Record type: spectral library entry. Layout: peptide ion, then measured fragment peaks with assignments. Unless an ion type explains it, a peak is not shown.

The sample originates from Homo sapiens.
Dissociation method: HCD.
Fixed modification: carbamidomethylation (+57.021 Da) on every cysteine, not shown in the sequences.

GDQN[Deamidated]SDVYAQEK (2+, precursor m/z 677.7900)
638.316(100) y5
939.440(69) y8
1054.470(67) y9
475.252(62) y4
737.380(40) y6
852.403(39) y7
582.764(36) y10-H2O++
173.056(29) b2
276.155(22) y2
387.188(21) y3-NH3
404.214(20) y3
244.092(20) int. DQ
258.145(19) y2-H2O
668.782(17) precursor-H2O++
1036.452(17) y9-H2O
129.102(10) y1-H2O
301.115(10) b3
145.060(8) a2
136.076(8) immonium Y
147.113(8) y1
386.203(8) y3-H2O
503.171(6) b5
485.161(5) b5-H2O
284.091(5) b3-NH3
130.086(5) y1-NH3
283.102(4) b3-H2O
200.104(3) int. AQ
Est. probability: 98%

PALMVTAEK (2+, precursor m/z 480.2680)
169.098(100) b2
141.103(80) a2
791.439(55) y7
862.469(36) y8
147.114(35) y1
282.183(31) b3
448.243(31) y4
678.354(29) y6
547.311(29) y5
129.103(29) y1-H2O
130.087(26) y1-NH3
347.194(20) y3
258.146(16) y2-H2O
276.157(6) y2
102.056(6) immonium E
Est. probability: 99%

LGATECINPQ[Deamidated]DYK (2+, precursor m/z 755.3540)
651.302(100) y5
171.114(74) b2
765.345(62) y6
310.178(60) y2
1038.460(37) y8
147.114(37) y1
129.103(32) y1-H2O
878.431(31) y7
242.151(26) b3
136.076(25) immonium Y
425.204(22) y3
342.131(22) int. PQ[Deamidated]D
325.188(21) b4-H2O
133.044(20) immonium C(cam)
212.104(20) int. GAT-H2O
130.087(19) y1-NH3
1268.547(16) y10
1167.507(16) y9
341.148(15) int. NPQ[Deamidated]
143.118(12) a2
456.173(12) int. NPQ[Deamidated]D
454.232(12) b5-H2O
230.115(11) int. GAT
748.322(11) y6-NH3
391.130(10) int. TEC
343.199(10) b4
614.264(10) b6-H2O
505.195(9) int. PQ[Deamidated]DY
Est. probability: 99%

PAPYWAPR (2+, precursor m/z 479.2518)
789.404(100) y6
529.289(89) y4
692.352(56) y5
233.129(46) int. PY-CO
141.102(42) a2
395.206(32) y6++
169.097(23) b2
261.123(21) int. PY
343.209(20) y3
860.441(15) y7
255.145(13) y2-NH3
272.172(9) y2
518.240(9) int. APYW
447.202(8) int. PYW
136.076(6) immonium Y
175.119(5) y1
326.182(4) y3-NH3
159.092(4) immonium W
772.380(3) y6-NH3
430.725(2) y7++
346.680(2) y5++
512.262(2) y4-NH3
350.150(2) int. YW
332.161(1) int. APY
322.155(1) int. YW-CO
266.151(1) b3
158.093(1) y1-NH3
Est. probability: 99%

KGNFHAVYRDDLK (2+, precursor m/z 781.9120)
718.365(100) y12++ 13C
773.404(100) precursor-NH3++
652.315(96) b11++
717.863(87) y12++
129.103(82) y1-H2O
147.114(73) y1
979.526(56) y8
772.906(55) precursor-H2O++
260.198(52) y2
709.356(49) y12-NH3++
1116.584(39) y9
584.297(33) b5
130.087(30) y1-NH3
708.857(29) b12++
908.488(26) y7
110.072(23) immonium H
809.420(23) y6
1304.627(21) b11 13C
655.336(20) b6
136.076(20) immonium Y
643.807(19) b11-NH3++
1303.626(19) b11
375.224(15) y3
754.405(15) b7
430.209(14) b4-NH3
Est. probability: 99%